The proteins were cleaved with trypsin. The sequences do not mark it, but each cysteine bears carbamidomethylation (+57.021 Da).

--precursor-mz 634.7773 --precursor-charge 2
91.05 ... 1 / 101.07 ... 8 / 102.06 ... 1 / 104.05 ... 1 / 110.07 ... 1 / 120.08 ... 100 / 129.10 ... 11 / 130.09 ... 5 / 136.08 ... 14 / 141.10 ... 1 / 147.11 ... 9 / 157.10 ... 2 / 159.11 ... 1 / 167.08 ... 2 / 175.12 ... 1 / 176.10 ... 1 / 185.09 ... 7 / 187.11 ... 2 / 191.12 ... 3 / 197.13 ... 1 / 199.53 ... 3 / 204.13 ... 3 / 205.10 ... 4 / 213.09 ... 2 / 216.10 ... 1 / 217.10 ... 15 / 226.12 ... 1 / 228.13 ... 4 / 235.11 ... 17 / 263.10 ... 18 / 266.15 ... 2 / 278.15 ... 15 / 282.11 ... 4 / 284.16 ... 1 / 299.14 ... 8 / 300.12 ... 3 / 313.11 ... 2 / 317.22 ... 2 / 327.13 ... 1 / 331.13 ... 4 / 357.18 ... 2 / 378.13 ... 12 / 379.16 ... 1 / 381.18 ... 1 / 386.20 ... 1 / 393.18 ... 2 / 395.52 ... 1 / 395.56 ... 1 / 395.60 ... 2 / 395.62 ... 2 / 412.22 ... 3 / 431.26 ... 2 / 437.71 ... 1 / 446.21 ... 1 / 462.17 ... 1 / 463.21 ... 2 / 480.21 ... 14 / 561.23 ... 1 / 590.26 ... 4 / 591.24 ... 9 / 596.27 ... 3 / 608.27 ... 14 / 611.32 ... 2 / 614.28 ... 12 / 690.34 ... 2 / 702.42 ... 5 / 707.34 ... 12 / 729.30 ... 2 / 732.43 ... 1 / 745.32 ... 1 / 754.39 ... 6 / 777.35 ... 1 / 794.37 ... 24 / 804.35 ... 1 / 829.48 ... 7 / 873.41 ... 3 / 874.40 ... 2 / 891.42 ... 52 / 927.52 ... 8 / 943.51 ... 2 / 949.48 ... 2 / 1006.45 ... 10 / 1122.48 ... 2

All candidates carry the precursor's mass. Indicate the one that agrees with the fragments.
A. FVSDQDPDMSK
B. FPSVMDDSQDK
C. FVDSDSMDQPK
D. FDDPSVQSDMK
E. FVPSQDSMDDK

FDDPSVQSDMK, listed as D.

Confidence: confident
Peak identities: imm F at 120.08, y8 at 891.42, y7 at 794.37, b2 at 263.10, a2 at 235.11, y2 at 278.15, y4 at 480.21, y5 at 608.27, PSVQSD internal at 614.28, b3 at 378.13, y6 at 707.34, y1-H2O at 129.10, y9 at 1006.45, y1 at 147.11, y5-NH3 at 591.24, imm Q at 101.07, PS internal at 185.09, y1-NH3 at 130.09, QSD internal at 331.13, DPS-H2O internal at 282.11, y5-H2O at 590.26, y8-H2O at 873.41, PSVQ internal at 412.22, DPS internal at 300.12, PS-H2O internal at 167.08, DP internal at 213.09, y3 at 393.18, y8-NH3 at 874.40, PSV-H2O internal at 266.15, QSD-H2O internal at 313.11, PS-CO internal at 157.10, SV internal at 187.11, QS internal at 216.10, QSDM internal at 462.17, PSV internal at 284.16, SV-CO internal at 159.11, y8^2 at 446.21, imm M at 104.05
Another precursor seems to contribute: LNECQSNQPQGSLQIGK [z=3] - y2 at 204.13, b2 at 228.13, y3 at 317.22, b3 at 357.18, y7 at 702.42, y9 at 927.52